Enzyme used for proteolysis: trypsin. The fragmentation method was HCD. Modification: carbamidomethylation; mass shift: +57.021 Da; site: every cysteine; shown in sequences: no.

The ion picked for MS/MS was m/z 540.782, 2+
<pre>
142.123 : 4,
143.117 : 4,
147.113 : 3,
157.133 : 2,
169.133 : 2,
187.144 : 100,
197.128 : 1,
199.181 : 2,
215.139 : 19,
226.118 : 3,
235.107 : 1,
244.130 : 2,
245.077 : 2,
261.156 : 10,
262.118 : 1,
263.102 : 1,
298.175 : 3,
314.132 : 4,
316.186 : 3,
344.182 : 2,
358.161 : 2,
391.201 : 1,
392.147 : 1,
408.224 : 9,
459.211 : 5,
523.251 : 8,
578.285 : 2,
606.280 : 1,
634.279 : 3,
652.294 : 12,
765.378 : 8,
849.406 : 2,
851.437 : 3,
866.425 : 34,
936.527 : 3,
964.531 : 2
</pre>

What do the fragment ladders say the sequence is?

Precursor: m/z 540.782; charge: 2+; neutral mass: 1079.549 Da.

y series, read from the C-terminus, starting from water plus a proton (19.018):
y1 147.113: +128.095 = K
y2 261.156: +114.043 = N
y3 408.224: +147.068 = F
y4 523.251: +115.027 = D
y5 652.294: +129.043 = E
y6 765.378: +113.084 = L/I
y7 866.425: +101.047 = T
Between the last y ion and the whole peptide (MH+): 214.13 = possibly L/I + T

b series, read from the N-terminus, beginning at a proton (1.007):
b2 215.139: +214.132 = possibly L/I + T
b3 316.186: +101.047 = T

Together the steps give (214.132 Da)TLEDFNK, with each open stretch written as its mass. I and L are not distinguished.

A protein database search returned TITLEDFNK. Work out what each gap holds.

Gap 214.132 -> TI (214.132)
Its calculated mass is 1079.550 Da, and the precursor gives 1079.549.

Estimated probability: 99%
Fragment annotation:
- 147.11: y1+
- 187.14: a2+
- 197.13: b2-H2O+
- 215.14: b2+
- 235.11: internal DF-CO
- 244.13: y2-NH3+
- 245.08: internal ED
- 261.16: y2+
- 262.12: internal FN
- 263.10: internal DF
- 298.18: b3-H2O+
- 316.19: b3+
- 344.18: internal TLE
- 358.16: internal LED
- 391.20: y3-NH3+
- 392.15: internal EDF
- 408.22: y3+
- 459.21: internal TLED
- 523.25: y4+
- 634.28: y5-H2O+
- 652.29: y5+
- 765.38: y6+
- 849.41: y7-NH3+
- 866.43: y7+